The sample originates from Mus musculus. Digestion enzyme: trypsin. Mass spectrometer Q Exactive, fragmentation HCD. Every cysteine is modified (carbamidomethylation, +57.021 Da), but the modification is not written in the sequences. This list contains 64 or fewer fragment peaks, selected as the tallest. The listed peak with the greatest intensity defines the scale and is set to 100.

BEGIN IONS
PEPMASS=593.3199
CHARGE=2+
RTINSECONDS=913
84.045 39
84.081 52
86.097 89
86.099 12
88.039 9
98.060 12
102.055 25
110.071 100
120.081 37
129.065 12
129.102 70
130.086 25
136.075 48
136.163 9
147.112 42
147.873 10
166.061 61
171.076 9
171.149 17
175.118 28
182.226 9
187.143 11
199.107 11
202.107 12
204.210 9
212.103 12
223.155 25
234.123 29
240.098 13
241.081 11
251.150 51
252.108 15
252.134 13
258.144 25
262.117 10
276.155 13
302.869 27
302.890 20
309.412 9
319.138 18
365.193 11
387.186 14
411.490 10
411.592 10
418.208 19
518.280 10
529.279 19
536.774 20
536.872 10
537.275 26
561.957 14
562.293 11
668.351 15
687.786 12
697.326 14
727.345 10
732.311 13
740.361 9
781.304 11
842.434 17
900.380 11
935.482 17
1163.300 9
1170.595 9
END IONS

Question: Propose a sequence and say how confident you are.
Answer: IHNFGVIQ(+0.98)EK - strong

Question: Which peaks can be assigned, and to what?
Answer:
- 147.112: y1
- 276.155: y2
- 518.280: y4
- 935.482: y8
- 536.774: y9^2
- 251.150: b2
- 365.193: b3
- 668.351: b6
- 129.102: y1-H2O
- 130.086: y1-NH3
- 258.144: y2-H2O
- 387.186: y3-H2O
- 223.155: a2
- 319.138: NFG internal
- 418.208: NFGV internal
- 84.045: imm. E-H2O
- 84.081: imm. K-NH3
- 86.097: imm. L/I
- 102.055: imm. E
- 110.071: imm. H
- 120.081: imm. F
- 537.275: y9^2 isotope

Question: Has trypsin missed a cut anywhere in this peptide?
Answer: None.

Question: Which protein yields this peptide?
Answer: Very long-chain specific acyl-CoA dehydrogenase, mitochondrial (Acadvl, P50544), residues 374 to 383.